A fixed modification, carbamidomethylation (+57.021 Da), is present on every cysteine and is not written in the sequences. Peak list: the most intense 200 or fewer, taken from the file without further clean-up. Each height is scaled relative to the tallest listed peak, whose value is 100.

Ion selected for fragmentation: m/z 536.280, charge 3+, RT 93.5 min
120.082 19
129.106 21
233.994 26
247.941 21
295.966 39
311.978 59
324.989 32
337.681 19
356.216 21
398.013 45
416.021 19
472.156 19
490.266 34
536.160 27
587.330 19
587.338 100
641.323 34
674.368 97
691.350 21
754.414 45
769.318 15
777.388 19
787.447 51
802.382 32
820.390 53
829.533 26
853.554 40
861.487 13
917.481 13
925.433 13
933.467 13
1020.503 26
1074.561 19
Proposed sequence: VASGAFTGEISPAMIR
Confidence in the match: fairly confident, 90%
PTMs: none
Molecular formula: C70H115N19O22S
Intensity explained: 35%
Bond coverage: 5 of 15
Neutral mass: 1605.818 Da
Order not shown by the fragments: V1-F6, T7-G8, P12-R16
Interpreted peaks: imm(F) = 120.082, y6++ = 337.681, y5 = 587.330, y6 = 674.368, b8 = 691.350, y7 = 787.447, b9-H2O = 802.382, b9 = 820.390, b10 = 933.467, b11 = 1020.503, y10 = 1074.561

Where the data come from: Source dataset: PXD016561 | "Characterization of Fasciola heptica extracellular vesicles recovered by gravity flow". Derived from Fasciola hepatica. Conditions of this sample: material: extracellular vesicles from excretory-secretory products; time: adult stage, 5 h culture; extract: gravity flow dialysis isolation. Peptides were generated by digestion with trypsin.